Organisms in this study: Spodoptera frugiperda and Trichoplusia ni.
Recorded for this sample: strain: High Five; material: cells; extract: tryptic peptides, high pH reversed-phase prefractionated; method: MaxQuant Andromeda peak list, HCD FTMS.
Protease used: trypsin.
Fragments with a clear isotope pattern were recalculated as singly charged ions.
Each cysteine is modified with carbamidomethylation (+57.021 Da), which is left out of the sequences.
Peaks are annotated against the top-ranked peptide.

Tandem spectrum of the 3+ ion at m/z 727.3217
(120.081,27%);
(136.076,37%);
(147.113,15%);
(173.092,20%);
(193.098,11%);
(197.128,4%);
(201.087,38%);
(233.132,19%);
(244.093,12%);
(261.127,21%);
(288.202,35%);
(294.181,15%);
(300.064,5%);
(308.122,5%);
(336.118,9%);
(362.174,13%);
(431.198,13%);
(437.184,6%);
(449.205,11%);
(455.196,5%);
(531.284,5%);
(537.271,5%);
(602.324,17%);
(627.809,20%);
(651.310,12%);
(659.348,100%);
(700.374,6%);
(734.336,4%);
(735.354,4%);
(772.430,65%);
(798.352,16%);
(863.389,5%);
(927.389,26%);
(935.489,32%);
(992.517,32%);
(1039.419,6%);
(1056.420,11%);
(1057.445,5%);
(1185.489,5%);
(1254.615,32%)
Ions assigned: 147.11 -> y(1) | 294.18 -> y(2) | 537.27 -> y(4) | 651.31 -> y(5) | 798.35 -> y(6) | 927.39 -> y(7) | 1056.42 -> y(8) | 261.13 -> b(2) | 362.17 -> b(3) | 449.21 -> b(4) | 863.39 -> y(7)-CH4SO | 455.20 -> y(7)-H2O(2+) | 197.13 -> b(2)-CH4SO | 431.20 -> b(4)-H2O | 700.37 -> b(7)-H2O | 233.13 -> a(2) | 120.08 -> immonium F | 136.08 -> immonium Y
Candidate sequences:
1. M[+15.9949]LTSIVGYNEEEM[+15.9949]NNEFK: 99%
Mods: oxidation on M1 and oxidation on M13
Formula: C92H142N22O35S2
Theoretical neutral mass: 2178.9449 Da
Precursor mass error: -0.8 ppm
Bonds covered: 10 of 17
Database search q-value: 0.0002
Measured neutral mass: 2178.943 Da